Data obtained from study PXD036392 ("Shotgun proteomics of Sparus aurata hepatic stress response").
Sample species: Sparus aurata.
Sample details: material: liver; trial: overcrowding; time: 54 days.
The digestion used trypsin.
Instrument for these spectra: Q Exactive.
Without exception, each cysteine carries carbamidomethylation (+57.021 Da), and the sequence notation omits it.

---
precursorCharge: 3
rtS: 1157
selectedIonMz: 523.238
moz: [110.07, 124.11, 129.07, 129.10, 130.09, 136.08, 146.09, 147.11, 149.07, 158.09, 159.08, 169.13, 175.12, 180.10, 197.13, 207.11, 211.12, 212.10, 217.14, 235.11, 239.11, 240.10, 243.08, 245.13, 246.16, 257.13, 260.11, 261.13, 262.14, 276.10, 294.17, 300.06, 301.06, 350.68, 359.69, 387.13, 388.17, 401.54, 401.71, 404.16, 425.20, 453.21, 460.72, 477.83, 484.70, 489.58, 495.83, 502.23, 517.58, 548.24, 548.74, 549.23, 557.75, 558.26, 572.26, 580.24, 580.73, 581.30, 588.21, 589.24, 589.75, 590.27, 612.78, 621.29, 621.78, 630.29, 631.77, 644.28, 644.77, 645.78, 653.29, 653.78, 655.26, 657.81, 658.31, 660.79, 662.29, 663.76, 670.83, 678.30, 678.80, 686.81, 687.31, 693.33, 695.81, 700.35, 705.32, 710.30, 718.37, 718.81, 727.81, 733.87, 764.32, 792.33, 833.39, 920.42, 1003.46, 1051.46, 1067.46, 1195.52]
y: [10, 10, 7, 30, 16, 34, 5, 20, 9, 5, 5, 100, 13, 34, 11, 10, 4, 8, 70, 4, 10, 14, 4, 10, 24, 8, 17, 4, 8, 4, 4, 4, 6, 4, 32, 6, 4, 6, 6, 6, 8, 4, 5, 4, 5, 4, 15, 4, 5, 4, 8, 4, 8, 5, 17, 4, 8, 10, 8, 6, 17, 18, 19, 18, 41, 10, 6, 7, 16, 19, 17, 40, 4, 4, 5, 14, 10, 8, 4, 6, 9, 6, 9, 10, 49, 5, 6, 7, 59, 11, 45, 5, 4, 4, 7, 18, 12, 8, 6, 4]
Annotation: {"y(1) +K": 147.11, "y(2) +D": 262.14, "y(3) +Y": 425.20, "y(4) +R": 581.30, "y(5) +H": 718.37, "y(5)^2": 359.69, "y(6) +D": 833.39, "y(7) +S": 920.42, "y(7)^2": 460.72, "y(8) +M[Oxidation]": 1067.46, "y(9) +Q": 1195.52, "y(10)^2 +Q": 662.29, "y(11)^2 +M": 727.81, "b(2) +IM": 245.13, "b(9)^2": 572.26, "b(10)^2 +Y": 653.78, "y(1)-H2O": 129.10, "y(1)-NH3": 130.09, "y(5)-H2O": 700.35, "y(5)-H2O^2": 350.68, "y(8)-CH4SO": 1003.46, "y(9)-NH3^2": 589.75, "y(10)-CH4SO^2": 630.29, "y(10)-H2O^2": 653.29, "y(11)-CH4SO^2": 695.81, "y(11)-H2O^2": 718.81, "a(2)": 217.14, "int. MQQ": 388.17, "int. QQM[Oxidation]": 404.16, "imm(H)": 110.07, "imm(Y)": 136.08}
Call: IMQQM[Oxidation]SDHRYDK (0.98)
Modifications: oxidation on M5
Molecular formula: C64H102N20O22S2
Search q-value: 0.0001
From protein: Dimethylarginine dimethylaminohydrolase 1 (DDAH1, A0A671Y2H0)
Position in protein: 197-208
Protein's organism: Sparus aurata
Observed mass: 1566.692 Da